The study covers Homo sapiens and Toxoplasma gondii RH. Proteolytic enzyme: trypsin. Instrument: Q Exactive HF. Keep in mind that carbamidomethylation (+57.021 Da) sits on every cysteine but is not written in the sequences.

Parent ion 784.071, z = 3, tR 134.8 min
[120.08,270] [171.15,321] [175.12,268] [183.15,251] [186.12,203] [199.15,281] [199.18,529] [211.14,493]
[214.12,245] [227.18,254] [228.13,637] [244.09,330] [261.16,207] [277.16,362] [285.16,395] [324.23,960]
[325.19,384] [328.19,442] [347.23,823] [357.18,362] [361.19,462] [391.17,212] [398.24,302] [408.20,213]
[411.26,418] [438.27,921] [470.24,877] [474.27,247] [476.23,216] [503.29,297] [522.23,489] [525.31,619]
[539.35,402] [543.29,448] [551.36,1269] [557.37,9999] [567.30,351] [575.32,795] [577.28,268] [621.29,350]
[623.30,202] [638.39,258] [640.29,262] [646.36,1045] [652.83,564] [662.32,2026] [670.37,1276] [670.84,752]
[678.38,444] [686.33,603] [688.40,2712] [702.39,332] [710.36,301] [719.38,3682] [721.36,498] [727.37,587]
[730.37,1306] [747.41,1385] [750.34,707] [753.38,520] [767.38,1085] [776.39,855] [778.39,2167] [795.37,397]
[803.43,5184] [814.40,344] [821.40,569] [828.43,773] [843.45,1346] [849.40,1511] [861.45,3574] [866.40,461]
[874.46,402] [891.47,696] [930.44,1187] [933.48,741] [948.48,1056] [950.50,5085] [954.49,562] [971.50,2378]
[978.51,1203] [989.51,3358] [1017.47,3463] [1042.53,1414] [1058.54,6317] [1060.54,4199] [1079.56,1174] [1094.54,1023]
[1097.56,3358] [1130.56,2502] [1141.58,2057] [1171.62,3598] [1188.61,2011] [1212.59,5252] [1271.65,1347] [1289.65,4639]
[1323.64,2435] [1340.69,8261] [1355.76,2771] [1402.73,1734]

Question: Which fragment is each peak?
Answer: 175.12 y1; 361.19 y3; 474.27 y4; 575.32 y5; 646.36 y6; 747.41 y7; 861.45 y8; 989.51 y9; 1060.54 y10; 1188.61 y11; 1289.65 y12; 1402.73 y13; 199.15 b2; 328.19 b3; 686.33 b7; 849.40 b8; 948.48 b9; 971.50 y9-18; 1042.53 y10-18; 1271.65 y12-18; 171.15 a2; 778.39 precursor-17^3

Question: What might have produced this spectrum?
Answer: VVEVGSDYVITQAQNTATIGER
Confidence: 99%
Looks chimeric with: NVALLSQLYHSPAR, 2+, precursor 784.93. Ions: 214.12 b2; 285.16 b3; 398.24 b4; 567.30 y5; 730.37 y6; 843.45 y7; 1058.54 y9; 1171.62 y10; 1355.76 y12